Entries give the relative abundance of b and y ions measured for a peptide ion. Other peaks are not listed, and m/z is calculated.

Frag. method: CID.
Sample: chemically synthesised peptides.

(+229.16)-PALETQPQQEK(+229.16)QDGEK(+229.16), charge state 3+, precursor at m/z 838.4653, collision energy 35
376.276	172 = y1
398.260	103 = b2
511.344	103 = b3
562.340	621 = y3
581.845	138 = y6++
640.387	172 = b4
646.367	69 = y7++
677.367	69 = y4
710.396	69 = y8++
741.434	69 = b5
774.425	138 = y9++
822.951	172 = y10++
854.985	69 = b11++
869.493	207 = b6
886.981	34 = y11++
919.015	103 = b12++
937.505	207 = y12++
976.528	1000 = b13++
1002.026	138 = y13++
1058.568	69 = y14++
1069.560	138 = b15++
1094.087	34 = y15++
1094.604	69 = b8
1162.683	34 = y6
1351.706	69 = b10
1644.896	34 = y10

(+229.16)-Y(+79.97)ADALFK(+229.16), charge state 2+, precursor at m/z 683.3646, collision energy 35
376.276	250 = y1
473.200	100 = b1
523.344	310 = y2
544.237	50 = b2
636.428	130 = y3
659.264	1000 = b3
707.465	970 = y4
730.301	130 = b4
822.492	90 = y5
843.385	210 = b5
893.529	130 = y6
990.453	190 = b6

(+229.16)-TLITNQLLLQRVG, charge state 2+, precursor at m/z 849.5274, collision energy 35
331.218	250 = b1
343.221	10 = y6++
444.302	400 = b2
459.267	90 = y4
463.793	20 = y8++
557.386	410 = b3
571.338	20 = y10++
572.352	210 = y5
627.880	20 = y11++
658.434	150 = b4
685.436	240 = y6
762.477	1000 = b11++
772.477	150 = b5
798.520	250 = y7
812.011	440 = b12++
900.535	350 = b6
926.578	160 = y8
1013.619	370 = b7
1040.621	260 = y9
1126.703	420 = b8
1141.669	790 = y10
1239.787	200 = b9
1254.753	390 = y11
1367.846	390 = b10
1523.947	30 = b11